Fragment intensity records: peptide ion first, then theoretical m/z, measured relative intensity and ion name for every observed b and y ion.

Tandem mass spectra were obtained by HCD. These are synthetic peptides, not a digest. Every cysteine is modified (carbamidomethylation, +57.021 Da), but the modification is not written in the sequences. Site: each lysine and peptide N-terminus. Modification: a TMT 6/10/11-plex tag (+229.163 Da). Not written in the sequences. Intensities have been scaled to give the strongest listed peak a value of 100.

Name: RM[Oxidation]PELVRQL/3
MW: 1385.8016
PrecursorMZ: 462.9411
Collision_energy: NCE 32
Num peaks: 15
132.1019 27 y1
193.6393 82 b1 2+
260.1605 9 y2
267.1570 55 b2 2+
380.2047 27 b4 2+
386.2713 18 b1
416.2616 50 y3
427.7584 23 y7 2+
436.7467 36 b5 2+
486.2809 41 b6 2+
515.3300 100 y4
564.3315 14 b7 2+
628.4141 95 y5
757.4567 14 y6
854.5094 55 y7

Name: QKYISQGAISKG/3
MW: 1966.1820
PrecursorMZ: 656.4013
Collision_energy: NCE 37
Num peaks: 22
358.2470 32 b2 2+
433.2972 23 y2
439.7787 78 b3 2+
496.3207 78 b4 2+
520.3292 83 y3
539.8367 54 b5 2+
603.8660 47 b6 2+
632.3767 90 b7 2+
633.4133 40 y4
667.8953 100 b8 2+
704.4504 17 y5
715.4867 6 b2
724.4373 34 b9 2+
761.4719 61 y6
767.9533 11 b10 2+
805.4875 22 y11 2+
878.5500 12 b3
889.5305 15 y7
976.5625 41 y8
991.6341 5 b4
1089.6465 8 y9
1263.7461 4 b7

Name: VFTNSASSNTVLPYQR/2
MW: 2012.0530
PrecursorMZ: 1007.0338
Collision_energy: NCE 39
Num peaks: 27
175.1190 41 y1
303.1775 8 y2
329.2386 100 b1
466.2408 3 y3
476.3070 40 b2
563.2936 60 y4
577.3547 18 b3
676.3777 16 y5
691.3976 16 b4
775.4461 6 y6
778.4297 13 b5
849.4668 13 b6
876.4938 5 y7
936.4988 8 b7
990.5367 4 y8
1023.5308 5 b8
1077.5687 6 y9
1137.5737 7 b9
1164.6007 9 y10
1235.6378 7 y11
1238.6215 10 b10
1322.6699 8 y12
1337.6898 7 b11
1436.7129 6 y13
1450.7739 4 b12
1537.7605 7 y14
1684.8290 8 y15

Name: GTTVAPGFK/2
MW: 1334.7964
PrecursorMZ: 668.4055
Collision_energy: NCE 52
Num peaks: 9
287.1917 33 b1
376.2757 36 y1
388.2393 58 b2
489.2870 100 b3
580.3656 12 y3
588.3555 32 b4
659.3926 10 b5
677.4184 24 y4
748.4555 4 y5

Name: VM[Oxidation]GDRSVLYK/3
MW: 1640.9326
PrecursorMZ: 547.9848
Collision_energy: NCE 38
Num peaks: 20
270.1732 3 y2 2+
326.7152 2 y3 2+
329.2386 23 b1
376.2757 65 y1
402.7154 17 b5 2+
446.2314 8 b6 2+
476.2740 5 b2
495.7656 3 b7 2+
497.8160 76 y6 2+
539.3391 100 y2
552.3077 5 b8 2+
555.3295 5 y7 2+
583.8402 18 y8 2+
633.8394 3 b9 2+
648.3224 13 b4
652.4232 52 y3
657.3579 6 y9 2+
751.4915 19 y4
838.5236 20 y5
1266.6714 7 b9

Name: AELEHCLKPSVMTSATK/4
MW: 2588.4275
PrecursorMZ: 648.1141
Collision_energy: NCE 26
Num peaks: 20
239.1653 4 y2 2+
301.2073 4 b1
376.2757 42 y1
405.2214 40 b5 2+
430.2499 12 b2
477.3234 60 y2
480.6075 100 b8 3+
485.2367 40 b6 2+
503.3021 15 y10 3+
512.9585 4 b9 3+
541.7787 12 b7 2+
541.9691 33 b10 3+
543.3340 12 b3
548.3605 40 y3
574.9919 33 b11 3+
575.8206 2 y9 2+
618.6721 23 b12 3+
635.3926 52 y4
640.0267 4 y13 3+
652.3547 10 b13 3+